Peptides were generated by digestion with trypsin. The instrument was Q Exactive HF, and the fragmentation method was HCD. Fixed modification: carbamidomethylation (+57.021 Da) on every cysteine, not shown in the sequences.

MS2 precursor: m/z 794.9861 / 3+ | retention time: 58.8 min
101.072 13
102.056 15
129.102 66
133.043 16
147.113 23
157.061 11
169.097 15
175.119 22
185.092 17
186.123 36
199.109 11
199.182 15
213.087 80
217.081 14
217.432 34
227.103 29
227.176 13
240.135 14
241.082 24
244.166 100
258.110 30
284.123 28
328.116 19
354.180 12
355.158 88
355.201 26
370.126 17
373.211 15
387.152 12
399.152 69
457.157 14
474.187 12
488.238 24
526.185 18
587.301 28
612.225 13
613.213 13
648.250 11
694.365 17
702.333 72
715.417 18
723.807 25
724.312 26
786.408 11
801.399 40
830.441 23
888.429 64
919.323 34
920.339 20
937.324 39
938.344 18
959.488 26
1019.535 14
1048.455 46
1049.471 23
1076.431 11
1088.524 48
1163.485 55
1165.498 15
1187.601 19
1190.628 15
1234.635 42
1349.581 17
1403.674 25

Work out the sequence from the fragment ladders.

Given a precursor m/z of 794.9861 and a charge of 3+, the neutral mass equals 2381.936 Da.

y series (read from the C-terminus; start 19.018, water plus a proton):
y1 147.113: +128.095 = K
y2 244.166: +97.053 = P
y3 373.211: +129.045 = E
y4 488.238: +115.027 = D
y5 587.301: +99.063 = V
y6 702.333: +115.032 = D
y7 801.399: +99.066 = V
y8 888.429: +87.030 = S
y9 1048.455: +160.026 = C(+57.02)
y10 1163.485: +115.030 = D
Taking the last y ion from MH+ leaves 1219.46 = an unread stretch

b series | from N-terminus | start H+ (1.007):
b2 258.110: +257.103 = possibly A + W, or C(+57.02) + P, or E + Q
b3 387.152: +129.042 = E
b4 474.187: +87.035 = S
b6 648.250: +174.063 = a gap consistent with S + S
b(n) 937.324: +289.074 = possibly C(+57.02) + E

Between the cleavages of b 937.324 and y 1163.485, by the precursor mass: 283.14 = possibly P + W

Result: (257.103 Da)ES(174.063 Da)(289.074 Da)(283.14 Da)DCSVDVDEPK, incomplete where a mass is shown.

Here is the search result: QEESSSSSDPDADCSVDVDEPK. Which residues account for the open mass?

The gap of 257.103 is QE, calculated 257.101.
The gap of 174.063 is SS, calculated 174.064.
The gap of 289.074 is SSD, calculated 289.091.
The gap of 283.14 is PDA, calculated 283.117.
The peptide's calculated mass is 2381.929 Da.

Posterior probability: 99%
Marked peaks: a1 (101.072), immonium E (102.056), y1-H2O (129.102), immonium C(cam) (133.043), y1 (147.113), DP-CO internal (185.092), EP-CO internal (199.109), DP internal (213.087), ES internal (217.081), EP internal (227.103), b2-NH3 (241.082), y2 (244.166), b2 (258.110), PDA internal (284.123), DPD internal (328.116), y3-H2O (355.201), b3-NH3 (370.126), y3 (373.211), b3 (387.152), DPDA internal (399.152), b4-NH3 (457.157), b4 (474.187), y4 (488.238), y5 (587.301), b6 (648.250), y6 (702.333), y13^2 (723.807), y13^2 M+1 (724.312), y7 (801.399), y8 (888.429), b9-H2O (919.323), b9 (937.324), y9 (1048.455), y10 (1163.485)